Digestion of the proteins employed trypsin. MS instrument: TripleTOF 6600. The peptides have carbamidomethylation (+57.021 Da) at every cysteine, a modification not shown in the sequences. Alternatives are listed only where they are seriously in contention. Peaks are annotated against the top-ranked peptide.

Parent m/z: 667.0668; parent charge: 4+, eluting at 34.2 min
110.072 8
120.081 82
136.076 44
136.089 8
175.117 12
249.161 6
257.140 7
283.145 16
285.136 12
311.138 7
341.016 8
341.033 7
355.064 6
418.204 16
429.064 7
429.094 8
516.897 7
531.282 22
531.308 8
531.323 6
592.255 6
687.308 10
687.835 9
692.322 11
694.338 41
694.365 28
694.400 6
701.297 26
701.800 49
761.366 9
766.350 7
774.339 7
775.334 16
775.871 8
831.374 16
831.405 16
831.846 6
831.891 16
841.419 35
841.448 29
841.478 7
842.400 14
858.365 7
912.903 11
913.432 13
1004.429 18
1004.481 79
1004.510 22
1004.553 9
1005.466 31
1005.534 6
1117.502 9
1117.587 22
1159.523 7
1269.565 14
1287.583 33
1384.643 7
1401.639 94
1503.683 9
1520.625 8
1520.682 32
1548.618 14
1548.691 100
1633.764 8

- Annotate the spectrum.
  175.12 is y1, 418.20 is y3, 531.28 is y4, 694.37 is y5, 841.42 is y6, 1004.48 is y7, 1117.59 is y8, 285.14 is b2, 592.26 is b5, 1159.52 is b10, 1287.58 is b11, 1401.64 is b12, 1548.69 is b13, 516.90 is b13^3, 831.37 is b14^2, 912.90 is b15^2, 1269.57 is b11-H2O, 257.14 is a2, 283.15 is internal-YF-CO, 311.14 is internal-YF, 110.07 is imm. H, 120.08 is imm. F, 136.08 is imm. Y

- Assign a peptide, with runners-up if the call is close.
  HFGSYVTHETQNFIYFYLQDR
How sure: 0.99

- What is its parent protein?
  Dynein light chain type 1 (X801_00839, A0A1S8X928), residues 61 to 81.

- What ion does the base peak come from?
  m/z 1548.691 corresponds to b13, i.e. the first 13 residues (HFGSYVTHETQNF), charge 1+.

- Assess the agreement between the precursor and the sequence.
  Theoretical m/z 667.0672; mass error -0.6 ppm.